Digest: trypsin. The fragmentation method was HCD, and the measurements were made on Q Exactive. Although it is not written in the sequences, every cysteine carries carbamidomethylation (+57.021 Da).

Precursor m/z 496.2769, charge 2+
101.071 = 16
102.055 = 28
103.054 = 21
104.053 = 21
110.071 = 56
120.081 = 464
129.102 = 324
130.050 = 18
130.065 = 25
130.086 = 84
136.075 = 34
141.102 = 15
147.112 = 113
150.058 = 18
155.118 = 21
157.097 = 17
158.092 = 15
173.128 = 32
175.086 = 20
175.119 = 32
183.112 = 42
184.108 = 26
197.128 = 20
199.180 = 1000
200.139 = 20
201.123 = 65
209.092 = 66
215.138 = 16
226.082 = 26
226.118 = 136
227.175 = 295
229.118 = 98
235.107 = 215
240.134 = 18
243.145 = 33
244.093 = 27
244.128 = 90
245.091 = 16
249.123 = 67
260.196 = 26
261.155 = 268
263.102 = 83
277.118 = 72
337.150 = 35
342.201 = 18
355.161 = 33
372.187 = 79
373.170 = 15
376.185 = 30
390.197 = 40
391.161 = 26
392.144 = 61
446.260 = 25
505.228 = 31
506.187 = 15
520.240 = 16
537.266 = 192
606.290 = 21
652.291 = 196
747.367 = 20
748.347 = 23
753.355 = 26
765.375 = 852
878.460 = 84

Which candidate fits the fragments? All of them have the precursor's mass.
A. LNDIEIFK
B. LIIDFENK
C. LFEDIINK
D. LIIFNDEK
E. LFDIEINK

B - LIIDFENK. b and y ions matched: 2 for A, 8 for B, 5 for C, 6 for D and 4 for E.

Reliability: high, 99%
Identified fragments:
| m/z | ion |
|---|---|
| 199.18 | a(2)+ |
| 765.38 | y(6)+ |
| 120.08 | immonium F |
| 129.10 | y(1)-H2O+ |
| 227.18 | b(2)+ |
| 261.16 | y(2)+ |
| 235.11 | int(DF-CO) |
| 652.29 | y(5)+ |
| 537.27 | y(4)+ |
| 147.11 | y(1)+ |
| 229.12 | int(ID) |
| 244.13 | y(2)-NH3+ |
| 878.46 | y(7)+ |
| 130.09 | y(1)-NH3+ |
| 263.10 | int(DF) |
| 372.19 | y(3)-H2O+ |
| 277.12 | int(FE) |
| 249.12 | int(FE-CO) |
| 201.12 | int(ID-CO) |
| 392.14 | int(DFE) |
| 390.20 | y(3)+ |
| 243.15 | y(2)-H2O+ |
| 505.23 | int(IDFE) |
| 376.19 | int(IDF) |
| 102.06 | immonium E |
| 244.09 | int(EN) |
| 391.16 | int(FEN) |
| 226.08 | int(EN-H2O) |
| 748.35 | y(6)-NH3+ |
| 747.37 | y(6)-H2O+ |
| 342.20 | int(IID) |
| 520.24 | y(4)-NH3+ |
| 506.19 | int(DFEN) |
| 373.17 | y(3)-NH3+ |